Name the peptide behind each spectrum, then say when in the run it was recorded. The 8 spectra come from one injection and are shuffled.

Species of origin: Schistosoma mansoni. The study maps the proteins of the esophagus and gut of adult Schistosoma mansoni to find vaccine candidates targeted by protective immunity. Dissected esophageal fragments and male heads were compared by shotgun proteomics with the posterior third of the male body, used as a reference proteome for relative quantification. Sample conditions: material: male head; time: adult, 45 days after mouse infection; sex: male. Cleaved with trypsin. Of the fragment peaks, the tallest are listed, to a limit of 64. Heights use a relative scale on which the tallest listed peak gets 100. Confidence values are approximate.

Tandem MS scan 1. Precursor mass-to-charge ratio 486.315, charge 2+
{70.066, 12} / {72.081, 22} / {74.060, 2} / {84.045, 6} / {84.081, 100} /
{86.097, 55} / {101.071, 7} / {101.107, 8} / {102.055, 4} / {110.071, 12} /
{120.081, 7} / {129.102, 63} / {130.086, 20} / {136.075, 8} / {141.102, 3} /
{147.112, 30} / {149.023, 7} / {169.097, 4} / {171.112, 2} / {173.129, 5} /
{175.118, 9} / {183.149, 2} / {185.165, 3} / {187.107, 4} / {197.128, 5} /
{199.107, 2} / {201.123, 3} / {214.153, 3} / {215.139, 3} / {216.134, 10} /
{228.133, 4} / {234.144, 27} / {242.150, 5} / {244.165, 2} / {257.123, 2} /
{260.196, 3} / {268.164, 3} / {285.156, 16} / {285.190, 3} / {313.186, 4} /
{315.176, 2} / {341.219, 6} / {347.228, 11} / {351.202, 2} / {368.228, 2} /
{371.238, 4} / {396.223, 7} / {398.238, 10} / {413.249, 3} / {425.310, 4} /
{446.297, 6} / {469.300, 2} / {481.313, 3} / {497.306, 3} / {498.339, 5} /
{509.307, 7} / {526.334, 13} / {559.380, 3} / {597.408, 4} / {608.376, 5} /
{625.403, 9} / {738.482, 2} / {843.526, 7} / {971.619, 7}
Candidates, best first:
- KGVQIVLSK (prob. 0.99)
What each peak is: 72.08 is immonium V; 84.05 is immonium Q-17; 84.08 is immonium K-17; 86.10 is immonium L/I; 101.07 is immonium Q; 101.11 is a1; 129.10 is y1-18; 130.09 is y1-17; 147.11 is y1; 169.10 is b2-17; 173.13 is int. LS-28; 201.12 is int. LS; 214.15 is int. QI-28; 215.14 is y4-17^2+; 216.13 is y2-18; 228.13 is int. VQ; 234.14 is y2; 242.15 is int. QI; 268.16 is b3-17; 285.16 is int. GVQ; 285.19 is b3; 341.22 is int. VQI; 347.23 is y3; 396.22 is b4-17; 398.24 is int. GVQI; 413.25 is b4; 446.30 is y4; 498.34 is a5; 509.31 is b5-17; 526.33 is b5; 559.38 is y5; 597.41 is a6; 608.38 is b6-17; 625.40 is b6; 738.48 is b7; 843.53 is y8; 971.62 is parent
tR = 29.4 min

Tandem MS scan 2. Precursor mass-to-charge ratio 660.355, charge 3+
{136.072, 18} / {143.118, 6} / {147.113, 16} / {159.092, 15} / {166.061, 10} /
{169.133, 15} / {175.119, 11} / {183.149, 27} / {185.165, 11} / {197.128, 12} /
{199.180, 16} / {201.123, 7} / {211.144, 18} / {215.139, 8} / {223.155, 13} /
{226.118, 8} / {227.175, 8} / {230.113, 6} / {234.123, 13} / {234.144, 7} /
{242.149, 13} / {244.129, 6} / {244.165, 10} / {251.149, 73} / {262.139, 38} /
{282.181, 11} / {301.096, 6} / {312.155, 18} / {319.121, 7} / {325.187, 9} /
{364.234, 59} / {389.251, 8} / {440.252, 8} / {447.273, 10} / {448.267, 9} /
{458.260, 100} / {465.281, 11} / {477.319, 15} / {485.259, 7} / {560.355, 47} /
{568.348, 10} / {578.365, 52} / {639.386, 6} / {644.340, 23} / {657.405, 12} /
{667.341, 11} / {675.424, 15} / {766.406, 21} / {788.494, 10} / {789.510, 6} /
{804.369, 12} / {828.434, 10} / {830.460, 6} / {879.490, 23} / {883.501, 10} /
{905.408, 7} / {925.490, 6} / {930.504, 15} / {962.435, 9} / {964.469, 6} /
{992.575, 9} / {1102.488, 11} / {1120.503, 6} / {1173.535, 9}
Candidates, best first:
- LHIITPIAGTGTC[Carbamidomethyl]WPVDK (prob. 0.99)
What each peak is: 147.11 is y1; 159.09 is immonium W; 169.13 is int. PV-28; 183.15 is int. PI-28; 197.13 is int. PV; 199.18 is int. II-28; 211.14 is int. PI; 215.14 is int. IT; 223.16 is a2; 227.18 is int. II; 230.11 is int. AGT; 242.15 is int. IAG; 244.13 is y2-18; 251.15 is b2; 262.14 is y2; 282.18 is int. PIA; 312.16 is int. PVD; 364.23 is b3; 440.25 is y4-18; 458.26 is y4; 465.28 is int. HIIT; 477.32 is b4; 560.36 is b5-18; 578.37 is b5; 644.34 is y5; 657.41 is b6-18; 675.42 is b6; 788.49 is b7; 804.37 is y6; 905.41 is y7; 962.44 is y8; 1102.49 is y10-18; 1120.50 is y10; 1173.54 is y11-18
tR = 124.4 min

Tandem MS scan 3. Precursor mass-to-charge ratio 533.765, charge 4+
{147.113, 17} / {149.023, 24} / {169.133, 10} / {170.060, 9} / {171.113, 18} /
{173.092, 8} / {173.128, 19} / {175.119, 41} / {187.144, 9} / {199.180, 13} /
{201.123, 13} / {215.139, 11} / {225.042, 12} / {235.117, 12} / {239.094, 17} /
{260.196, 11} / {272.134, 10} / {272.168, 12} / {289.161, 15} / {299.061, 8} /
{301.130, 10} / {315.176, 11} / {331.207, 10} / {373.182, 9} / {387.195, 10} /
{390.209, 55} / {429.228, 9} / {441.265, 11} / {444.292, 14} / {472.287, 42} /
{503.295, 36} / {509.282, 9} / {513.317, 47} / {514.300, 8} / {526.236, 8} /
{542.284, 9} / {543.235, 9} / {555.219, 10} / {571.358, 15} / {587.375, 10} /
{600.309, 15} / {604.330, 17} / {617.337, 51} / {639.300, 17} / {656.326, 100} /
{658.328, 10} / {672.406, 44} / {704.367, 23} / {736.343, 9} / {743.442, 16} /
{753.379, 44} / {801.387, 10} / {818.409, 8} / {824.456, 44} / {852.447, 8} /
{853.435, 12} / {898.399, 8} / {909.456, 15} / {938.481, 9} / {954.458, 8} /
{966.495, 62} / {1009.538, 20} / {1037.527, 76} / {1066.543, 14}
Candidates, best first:
- LGPHHNPVGGAYNNSNLTNR (prob. 0.99)
What each peak is: 171.11 is b2; 175.12 is y1; 187.14 is int. LT-28; 215.14 is int. LT; 235.12 is int. PH; 272.13 is y2-17; 289.16 is y2; 373.18 is y3-17; 390.21 is y3; 503.30 is y4; 542.28 is b5; 600.31 is y5-17; 617.34 is y5; 639.30 is b6-17; 656.33 is b6; 704.37 is y6; 753.38 is b7; 801.39 is y7-17; 818.41 is y7; 824.46 is a8; 852.45 is b8; 966.50 is b10; 1009.54 is a11; 1037.53 is b11
tR = 43.4 min

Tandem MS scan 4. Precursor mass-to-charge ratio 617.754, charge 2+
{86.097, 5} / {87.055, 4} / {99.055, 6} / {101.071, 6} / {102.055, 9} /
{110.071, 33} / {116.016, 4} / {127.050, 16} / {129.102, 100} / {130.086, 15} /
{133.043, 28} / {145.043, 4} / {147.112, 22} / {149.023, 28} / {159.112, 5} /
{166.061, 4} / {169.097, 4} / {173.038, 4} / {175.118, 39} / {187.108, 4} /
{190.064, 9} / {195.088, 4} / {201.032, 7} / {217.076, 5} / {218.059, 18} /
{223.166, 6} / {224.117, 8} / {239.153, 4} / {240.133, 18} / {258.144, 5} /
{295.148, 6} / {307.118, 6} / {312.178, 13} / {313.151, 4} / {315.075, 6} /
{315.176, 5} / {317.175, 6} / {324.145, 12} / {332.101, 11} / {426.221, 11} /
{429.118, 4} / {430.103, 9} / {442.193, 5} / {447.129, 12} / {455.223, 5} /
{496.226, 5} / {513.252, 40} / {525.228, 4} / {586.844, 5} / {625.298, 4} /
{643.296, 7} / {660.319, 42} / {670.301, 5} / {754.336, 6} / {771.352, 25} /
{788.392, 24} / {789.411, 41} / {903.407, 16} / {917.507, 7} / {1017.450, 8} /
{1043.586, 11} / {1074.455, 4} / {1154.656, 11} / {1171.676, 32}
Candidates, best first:
- C[Carbamidomethyl]GNDQFSNHR (prob. 0.99)
What each peak is: 87.06 is immonium N; 101.07 is immonium Q; 110.07 is immonium H; 133.04 is a1; 175.12 is y1; 190.06 is a2; 218.06 is b2; 295.15 is y2-17; 312.18 is y2; 315.08 is b3-17; 332.10 is b3; 426.22 is y3; 429.12 is b4-18; 430.10 is b4-17; 447.13 is b4; 496.23 is y4-17; 513.25 is y4; 643.30 is y5-17; 660.32 is y5; 771.35 is y6-17; 903.41 is y7; 1017.45 is y8
tR = 13.7 min

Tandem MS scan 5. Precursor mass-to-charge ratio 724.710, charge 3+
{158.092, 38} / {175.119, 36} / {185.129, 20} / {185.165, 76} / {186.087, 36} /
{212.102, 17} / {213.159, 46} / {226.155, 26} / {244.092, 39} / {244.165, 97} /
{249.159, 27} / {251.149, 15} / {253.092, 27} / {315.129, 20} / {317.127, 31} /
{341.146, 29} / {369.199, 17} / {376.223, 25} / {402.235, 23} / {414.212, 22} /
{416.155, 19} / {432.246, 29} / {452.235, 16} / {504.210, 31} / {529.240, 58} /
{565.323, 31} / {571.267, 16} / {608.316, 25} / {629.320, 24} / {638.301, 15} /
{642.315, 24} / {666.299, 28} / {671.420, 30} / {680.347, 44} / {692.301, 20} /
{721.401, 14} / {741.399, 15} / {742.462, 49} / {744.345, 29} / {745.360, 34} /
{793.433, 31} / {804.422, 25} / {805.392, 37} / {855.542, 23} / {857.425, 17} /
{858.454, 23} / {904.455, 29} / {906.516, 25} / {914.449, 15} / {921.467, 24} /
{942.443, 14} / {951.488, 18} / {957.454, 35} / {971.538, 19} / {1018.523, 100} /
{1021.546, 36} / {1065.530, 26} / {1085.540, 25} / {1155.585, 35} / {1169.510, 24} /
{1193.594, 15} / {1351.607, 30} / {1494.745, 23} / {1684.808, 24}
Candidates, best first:
- VIYLHDYIHPNEYISAPK (prob. 0.99)
What each peak is: 185.17 is a2; 213.16 is b2; 226.16 is y2-18; 244.17 is y2; 249.16 is y5-18^2+; 341.15 is int. PNE; 376.22 is b3; 402.24 is y4; 414.21 is int. YLH; 416.16 is int. HDY; 452.24 is y8-18^2+; 504.21 is int. PNEY; 529.24 is int. YLHD; 741.40 is b6; 904.46 is b7; 921.47 is y8; 1018.52 is y9; 1155.59 is y10; 1494.75 is b12
Probable second peptide in the scan: NAMAGLGTNEQDLIDIM[Oxidation]GHR (3+, m/z 724.68): 175.12 is y1; 186.09 is b2; 317.13 is b3; 369.20 is y3; 629.32 is y5; 744.35 is y6; 857.43 is y7; 1085.54 is y9
tR = 111.6 min

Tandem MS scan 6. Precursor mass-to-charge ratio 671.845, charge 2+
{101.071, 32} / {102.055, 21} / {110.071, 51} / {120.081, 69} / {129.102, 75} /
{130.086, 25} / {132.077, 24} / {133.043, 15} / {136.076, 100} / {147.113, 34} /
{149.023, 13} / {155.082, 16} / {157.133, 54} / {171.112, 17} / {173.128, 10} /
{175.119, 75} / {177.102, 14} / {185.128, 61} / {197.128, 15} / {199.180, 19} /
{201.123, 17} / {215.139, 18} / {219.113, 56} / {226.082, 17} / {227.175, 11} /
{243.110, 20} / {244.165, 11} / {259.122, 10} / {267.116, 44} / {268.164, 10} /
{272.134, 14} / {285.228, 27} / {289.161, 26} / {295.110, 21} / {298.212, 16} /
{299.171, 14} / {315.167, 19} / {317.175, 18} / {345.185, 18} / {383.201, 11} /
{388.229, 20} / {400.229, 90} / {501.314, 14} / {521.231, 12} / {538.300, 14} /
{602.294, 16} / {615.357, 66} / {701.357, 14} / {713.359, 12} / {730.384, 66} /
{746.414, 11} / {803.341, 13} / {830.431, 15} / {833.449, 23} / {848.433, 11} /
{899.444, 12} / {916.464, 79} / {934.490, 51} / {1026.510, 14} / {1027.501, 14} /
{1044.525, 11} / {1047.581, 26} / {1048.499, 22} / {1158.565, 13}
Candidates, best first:
- LANQWDNLVNR (prob. 0.99)
What each peak is: 101.07 is immonium Q; 157.13 is a2; 175.12 is y1; 185.13 is b2; 272.13 is y2-17; 289.16 is y2; 299.17 is b3; 388.23 is y3; 501.31 is y4; 615.36 is y5; 713.36 is y6-17; 730.38 is y6; 899.44 is y7-17; 916.46 is y7; 1026.51 is y8-18; 1027.50 is y8-17; 1044.53 is y8; 1158.57 is y9
tR = 89.5 min

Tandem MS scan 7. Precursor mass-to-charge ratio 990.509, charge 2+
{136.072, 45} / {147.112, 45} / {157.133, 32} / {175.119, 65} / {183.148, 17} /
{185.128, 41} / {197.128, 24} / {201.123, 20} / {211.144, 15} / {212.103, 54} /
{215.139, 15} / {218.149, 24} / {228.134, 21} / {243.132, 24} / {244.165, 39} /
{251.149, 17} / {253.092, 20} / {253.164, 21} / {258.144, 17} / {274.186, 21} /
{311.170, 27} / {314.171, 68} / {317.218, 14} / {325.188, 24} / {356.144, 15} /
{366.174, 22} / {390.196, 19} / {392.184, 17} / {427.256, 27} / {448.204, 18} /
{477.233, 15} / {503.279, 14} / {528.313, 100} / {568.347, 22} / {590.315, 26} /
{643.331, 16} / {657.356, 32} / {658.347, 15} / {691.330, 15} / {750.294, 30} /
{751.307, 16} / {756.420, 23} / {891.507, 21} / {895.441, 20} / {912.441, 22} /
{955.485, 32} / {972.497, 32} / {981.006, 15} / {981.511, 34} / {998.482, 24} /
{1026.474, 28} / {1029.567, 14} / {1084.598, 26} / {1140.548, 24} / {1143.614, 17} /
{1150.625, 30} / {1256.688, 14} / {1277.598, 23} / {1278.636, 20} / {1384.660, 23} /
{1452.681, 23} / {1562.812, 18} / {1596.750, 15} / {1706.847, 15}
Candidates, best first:
- ALEIYIHDLGPDDPNVAK (prob. 0.99)
What each peak is: 147.11 is y1; 157.13 is a2; 185.13 is b2; 201.12 is y2-17; 218.15 is y2; 311.17 is int. PNV; 314.17 is b3; 317.22 is y3; 366.17 is int. IHD; 427.26 is b4; 448.20 is y9-17^2+; 528.31 is y5; 590.32 is b5; 643.33 is y6; 912.44 is y9; 955.49 is b8; 981.51 is parent-18^2+; 1140.55 is y11; 1277.60 is y12; 1452.68 is b13
tR = 117.4 min

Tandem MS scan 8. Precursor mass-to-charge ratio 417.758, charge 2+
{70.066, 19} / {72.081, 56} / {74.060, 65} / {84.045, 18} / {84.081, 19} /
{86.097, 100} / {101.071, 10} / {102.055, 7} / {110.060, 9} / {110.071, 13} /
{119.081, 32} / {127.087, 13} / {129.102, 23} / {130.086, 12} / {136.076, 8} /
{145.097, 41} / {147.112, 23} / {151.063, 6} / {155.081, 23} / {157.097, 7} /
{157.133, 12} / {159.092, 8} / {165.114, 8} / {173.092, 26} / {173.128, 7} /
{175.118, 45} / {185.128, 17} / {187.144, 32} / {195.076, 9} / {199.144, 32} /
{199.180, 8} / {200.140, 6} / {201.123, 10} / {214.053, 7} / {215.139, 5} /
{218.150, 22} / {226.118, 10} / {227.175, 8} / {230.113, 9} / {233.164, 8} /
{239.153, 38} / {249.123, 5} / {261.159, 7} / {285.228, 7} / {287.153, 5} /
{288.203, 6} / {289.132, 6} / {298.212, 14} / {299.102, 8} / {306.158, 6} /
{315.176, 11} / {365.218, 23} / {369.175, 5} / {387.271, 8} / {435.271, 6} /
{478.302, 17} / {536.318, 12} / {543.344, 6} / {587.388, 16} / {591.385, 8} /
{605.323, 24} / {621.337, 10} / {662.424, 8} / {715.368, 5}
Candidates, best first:
- ATAILFAK (prob. 0.99)
What each peak is: 74.06 is immonium T; 84.08 is immonium K-17; 86.10 is immonium L/I; 129.10 is y1-18; 130.09 is y1-17; 145.10 is a2; 147.11 is y1; 155.08 is b2-18; 173.09 is b2; 200.14 is y2-18; 201.12 is y2-17; 218.15 is y2; 226.12 is b3-18; 298.21 is int. AIL; 365.22 is y3; 478.30 is y4; 591.39 is y5; 662.42 is y6
tR = 54.8 min